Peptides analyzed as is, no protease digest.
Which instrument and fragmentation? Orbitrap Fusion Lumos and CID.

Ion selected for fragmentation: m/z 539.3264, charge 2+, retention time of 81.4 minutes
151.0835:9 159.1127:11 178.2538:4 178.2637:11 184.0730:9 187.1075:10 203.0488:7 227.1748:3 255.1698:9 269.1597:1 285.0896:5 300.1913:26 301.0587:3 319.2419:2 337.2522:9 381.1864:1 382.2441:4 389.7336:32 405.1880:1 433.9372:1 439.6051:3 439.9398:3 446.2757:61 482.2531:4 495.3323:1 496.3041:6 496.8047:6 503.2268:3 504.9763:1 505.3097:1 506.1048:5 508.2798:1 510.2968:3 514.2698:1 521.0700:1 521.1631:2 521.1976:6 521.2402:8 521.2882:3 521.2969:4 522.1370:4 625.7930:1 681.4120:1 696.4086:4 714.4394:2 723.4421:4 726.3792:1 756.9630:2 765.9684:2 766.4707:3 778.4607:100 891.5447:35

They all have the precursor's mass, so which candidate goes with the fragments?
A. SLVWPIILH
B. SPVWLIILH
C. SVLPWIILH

C, which is SVLPWIILH. The b and y ion matches total 7 for A, 4 for B and 11 for C.

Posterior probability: 99%
Peak annotations: {"269.1597": "y2", "382.2441": "y3", "495.3323": "y4", "681.4120": "y5", "778.4607": "y6", "389.7336": "y6 2+", "891.5447": "y7", "446.2757": "y7 2+", "187.1075": "b2", "300.1913": "b3", "696.4086": "b6", "159.1127": "a2", "227.1748": "internal-II"}